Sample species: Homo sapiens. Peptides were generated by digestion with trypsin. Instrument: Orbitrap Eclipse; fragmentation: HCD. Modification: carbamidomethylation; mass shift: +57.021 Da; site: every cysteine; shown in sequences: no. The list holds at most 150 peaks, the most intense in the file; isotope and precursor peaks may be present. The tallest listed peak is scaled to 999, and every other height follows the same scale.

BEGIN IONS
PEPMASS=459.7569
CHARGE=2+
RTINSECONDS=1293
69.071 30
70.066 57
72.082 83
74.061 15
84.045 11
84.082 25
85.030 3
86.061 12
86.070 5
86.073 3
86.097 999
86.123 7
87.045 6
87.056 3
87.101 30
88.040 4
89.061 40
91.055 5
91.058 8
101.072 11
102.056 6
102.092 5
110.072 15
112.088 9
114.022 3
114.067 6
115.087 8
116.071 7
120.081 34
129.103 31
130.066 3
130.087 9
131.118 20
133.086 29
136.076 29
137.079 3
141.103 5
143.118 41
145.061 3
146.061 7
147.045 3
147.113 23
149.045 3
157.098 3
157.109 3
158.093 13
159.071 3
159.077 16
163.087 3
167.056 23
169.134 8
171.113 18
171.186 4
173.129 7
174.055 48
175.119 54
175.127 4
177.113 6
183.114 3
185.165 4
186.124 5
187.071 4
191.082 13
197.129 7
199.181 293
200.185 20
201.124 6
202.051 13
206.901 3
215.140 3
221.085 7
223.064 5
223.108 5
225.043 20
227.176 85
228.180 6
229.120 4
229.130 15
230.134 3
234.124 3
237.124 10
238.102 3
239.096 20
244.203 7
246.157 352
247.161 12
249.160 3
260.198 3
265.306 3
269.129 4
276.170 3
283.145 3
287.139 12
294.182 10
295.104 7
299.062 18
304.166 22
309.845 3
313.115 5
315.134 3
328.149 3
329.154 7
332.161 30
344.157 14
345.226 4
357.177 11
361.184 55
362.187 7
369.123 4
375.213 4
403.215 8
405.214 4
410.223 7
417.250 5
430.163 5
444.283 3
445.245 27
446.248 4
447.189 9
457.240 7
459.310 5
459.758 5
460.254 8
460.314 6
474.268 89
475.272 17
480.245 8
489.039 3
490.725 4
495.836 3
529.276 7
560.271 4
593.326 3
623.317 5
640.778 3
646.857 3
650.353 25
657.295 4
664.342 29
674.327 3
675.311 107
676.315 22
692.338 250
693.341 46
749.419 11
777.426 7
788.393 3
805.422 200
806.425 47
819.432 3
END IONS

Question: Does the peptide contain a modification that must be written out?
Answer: Yes. To report: dioxidation on W3.

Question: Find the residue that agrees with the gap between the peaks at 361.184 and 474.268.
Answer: The gap equals 113.084 and corresponds to leucine or isoleucine (L/I), which has a residue mass of 113.084.

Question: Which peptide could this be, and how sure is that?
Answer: ILW[Dioxidation]IDAR
ID confidence: 0.90
Alternative assignments: none in contention

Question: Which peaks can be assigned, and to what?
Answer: imm(L/I) = 86.097, y2 = 246.157, a2 = 199.181, y5 = 692.338, y6 = 805.422, y5-NH3 = 675.311, y4 = 474.268, b2 = 227.176, y3 = 361.184, y1 = 175.119, y6 M+1 = 806.425, y5 M+1 = 693.341, int. LW[Dioxidation] = 332.161, b3 = 445.245, y5-NH3 M+1 = 676.315, int. LW[Dioxidation]-CO = 304.166, a2 M+1 = 200.185, y4 M+1 = 475.272, int. DA-CO = 159.077, y2-NH3 = 229.130, y3-NH3 = 344.157, y1-NH3 = 158.093, y2 M+1 = 247.161, int. W[Dioxidation]ID = 447.189, imm(R-NH3) = 112.088, y6++ = 403.215, y3 M+1 = 362.187, y4-NH3 = 457.240, b2 M+1 = 228.180, int. ID-CO = 201.124, a3 = 417.250, p++ = 459.758, b3 M+1 = 446.248, imm(D) = 88.040, int. LW[Dioxidation]ID = 560.271, int. ID = 229.120, int. DA = 187.071, y1-H2O = 157.109, y6-NH3 = 788.393, y5-H2O = 674.327, y2-NH3 M+1 = 230.134

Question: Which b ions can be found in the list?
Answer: b2 and b3.